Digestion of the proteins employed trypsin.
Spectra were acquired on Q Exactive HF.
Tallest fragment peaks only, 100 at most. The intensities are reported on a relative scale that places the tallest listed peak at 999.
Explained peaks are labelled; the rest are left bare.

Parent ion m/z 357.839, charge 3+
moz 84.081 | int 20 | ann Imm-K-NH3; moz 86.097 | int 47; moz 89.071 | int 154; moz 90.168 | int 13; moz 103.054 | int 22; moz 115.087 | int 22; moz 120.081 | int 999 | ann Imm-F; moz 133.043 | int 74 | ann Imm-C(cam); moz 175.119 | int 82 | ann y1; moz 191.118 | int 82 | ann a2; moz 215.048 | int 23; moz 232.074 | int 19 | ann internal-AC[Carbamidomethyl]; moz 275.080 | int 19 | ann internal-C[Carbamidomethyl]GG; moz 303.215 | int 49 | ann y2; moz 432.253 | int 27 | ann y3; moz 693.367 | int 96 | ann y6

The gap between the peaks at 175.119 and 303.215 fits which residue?
The observed gap, 128.096, agrees with the residue mass of lysine (K), 128.095.

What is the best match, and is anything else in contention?
FAC[Carbamidomethyl]GGFEKR (0.99)

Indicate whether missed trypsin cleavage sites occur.
missed=1; after K8.

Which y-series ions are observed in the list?
y1, y2, y3 and y6.

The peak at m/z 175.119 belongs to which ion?
Ion y1 is the peak at m/z 175.119: the last residue (R), charge 1+.

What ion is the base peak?
The signal at m/z 120.081 corresponds to Imm-F, namely the immonium ion of phenylalanine.